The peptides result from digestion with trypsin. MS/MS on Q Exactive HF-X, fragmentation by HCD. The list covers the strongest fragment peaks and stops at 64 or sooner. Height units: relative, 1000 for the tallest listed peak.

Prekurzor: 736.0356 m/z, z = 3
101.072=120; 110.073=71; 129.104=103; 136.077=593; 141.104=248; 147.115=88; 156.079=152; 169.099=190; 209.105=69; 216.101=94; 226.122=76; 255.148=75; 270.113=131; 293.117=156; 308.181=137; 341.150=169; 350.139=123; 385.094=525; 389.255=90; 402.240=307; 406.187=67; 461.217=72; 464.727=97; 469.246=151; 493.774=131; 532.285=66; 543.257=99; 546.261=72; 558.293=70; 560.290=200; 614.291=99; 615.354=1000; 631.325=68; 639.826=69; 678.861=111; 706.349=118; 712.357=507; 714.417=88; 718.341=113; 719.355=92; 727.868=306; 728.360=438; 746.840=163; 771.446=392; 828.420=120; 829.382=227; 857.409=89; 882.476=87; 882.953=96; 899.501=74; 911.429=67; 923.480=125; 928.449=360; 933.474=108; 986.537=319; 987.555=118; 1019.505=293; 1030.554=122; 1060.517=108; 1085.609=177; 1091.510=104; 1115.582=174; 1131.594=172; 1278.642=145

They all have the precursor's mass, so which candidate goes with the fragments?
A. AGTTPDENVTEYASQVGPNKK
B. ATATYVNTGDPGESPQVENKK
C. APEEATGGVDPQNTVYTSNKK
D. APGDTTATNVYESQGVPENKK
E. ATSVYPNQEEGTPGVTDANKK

APGDTTATNVYESQGVPENKK, listed as D. b and y ions matched to peaks: 2 for A, 5 for B, 4 for C, 22 for D and 3 for E.

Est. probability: 0.98
Peak assignments: 101.072 (immonium Q) | 129.104 (y1-H2O) | 136.077 (immonium Y) | 141.104 (a2) | 147.115 (y1) | 169.099 (b2) | 216.101 (TN internal) | 226.122 (b3) | 270.113 (PGD internal) | 293.117 (YE internal) | 308.181 (y5++) | 341.150 (b4) | 389.255 (y3) | 469.246 (PENK internal) | 493.774 (y9++) | 558.293 (y10++) | 614.291 (b7) | 615.354 (y5) | 639.826 (y11++) | 712.357 (y20+++) | 714.417 (y6) | 771.446 (y7) | 829.382 (b9) | 882.476 (y8-NH3) | 882.953 (y16++) | 899.501 (y8) | 911.429 (b10-NH3) | 928.449 (b10) | 933.474 (y17++) | 986.537 (y9) | 1019.505 (y19++) | 1091.510 (b11) | 1115.582 (y10) | 1278.642 (y11)